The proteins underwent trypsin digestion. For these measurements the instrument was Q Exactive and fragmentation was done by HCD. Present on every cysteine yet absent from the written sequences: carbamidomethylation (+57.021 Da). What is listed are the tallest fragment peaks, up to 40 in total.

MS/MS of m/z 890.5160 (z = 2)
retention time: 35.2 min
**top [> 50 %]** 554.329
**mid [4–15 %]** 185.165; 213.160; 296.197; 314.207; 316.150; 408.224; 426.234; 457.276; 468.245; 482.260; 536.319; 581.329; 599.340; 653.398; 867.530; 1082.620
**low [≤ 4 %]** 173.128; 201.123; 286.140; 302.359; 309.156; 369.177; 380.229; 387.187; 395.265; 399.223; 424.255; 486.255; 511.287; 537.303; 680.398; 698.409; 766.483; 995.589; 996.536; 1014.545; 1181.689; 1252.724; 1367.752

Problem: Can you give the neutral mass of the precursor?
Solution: 1779.017 Da; that is (m/z − 1.00728) times 2.

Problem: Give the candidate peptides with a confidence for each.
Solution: LVTVDAVSQTIVPPNVK [very strong]

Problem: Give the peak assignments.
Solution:
173.128: VT-28 internal
185.165: a2
201.123: VT internal
213.160: b2
286.140: VDA internal
296.197: b3-18
309.156: PPN internal
314.207: b3
316.150: TVD internal
387.187: TVDA internal
395.265: b4-18
408.224: VPPN internal
457.276: y4
537.303: y5-17
554.329: y5
581.329: b6-18
599.340: b6
653.398: y6
680.398: b7-18
698.409: b7
766.483: y7
867.530: y8
995.589: y9
996.536: b10-18
1014.545: b10
1082.620: y10
1181.689: y11
1252.724: y12
1367.752: y13

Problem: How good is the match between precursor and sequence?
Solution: Calc. m/z 890.5144, error +1.8 ppm.